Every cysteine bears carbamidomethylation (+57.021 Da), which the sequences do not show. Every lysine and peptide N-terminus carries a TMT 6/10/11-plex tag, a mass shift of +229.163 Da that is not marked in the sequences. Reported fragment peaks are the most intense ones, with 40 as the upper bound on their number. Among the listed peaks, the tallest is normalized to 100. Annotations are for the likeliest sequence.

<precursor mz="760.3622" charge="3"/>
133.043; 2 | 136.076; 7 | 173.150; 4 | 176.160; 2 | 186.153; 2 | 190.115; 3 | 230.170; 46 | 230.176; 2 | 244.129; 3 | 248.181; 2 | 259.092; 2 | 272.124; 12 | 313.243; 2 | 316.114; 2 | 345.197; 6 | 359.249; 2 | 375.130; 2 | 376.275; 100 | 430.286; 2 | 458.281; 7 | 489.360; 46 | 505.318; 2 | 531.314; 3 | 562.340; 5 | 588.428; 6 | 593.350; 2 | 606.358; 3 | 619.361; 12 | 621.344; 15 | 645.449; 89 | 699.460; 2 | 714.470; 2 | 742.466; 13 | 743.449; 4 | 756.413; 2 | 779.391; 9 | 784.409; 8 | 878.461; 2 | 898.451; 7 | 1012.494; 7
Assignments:
* 376.28 = y1
* 505.32 = y2
* 562.34 = y3
* 619.36 = y4
* 779.39 = y5
* 878.46 = y6
* 345.20 = b1
* 458.28 = b2
* 621.34 = b3
* 784.41 = b4
* 898.45 = b5
* 1012.49 = b6
* 359.25 = y1-NH3
* 430.29 = a2
* 593.35 = a3
* 756.41 = a4
* 259.09 = EE internal
* 375.13 = NME internal
* 133.04 = C(cam) immonium
* 136.08 = Y immonium
* 230.17 = intact tag
Best candidate: DIYYNNMEEVCGGEK
Estimated confidence: 0.99
Modified residues: only the fixed ones
Monoisotopic mass: 2278.0652 Da
Matched intensity: 55%
Backbone bonds with an ion: 12 of 14
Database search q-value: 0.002
Protein's organism: Homo sapiens
Precursor neutral mass: 2278.065 Da
Order not shown by the fragments: M7-E9

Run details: The biological material was derived from Homo sapiens. Conditions of this sample: run type: fraction series; material: cells; fraction: 2. Digestion of the proteins employed trypsin. The instrument in this experiment was Q Exactive HF; ions were fragmented by HCD.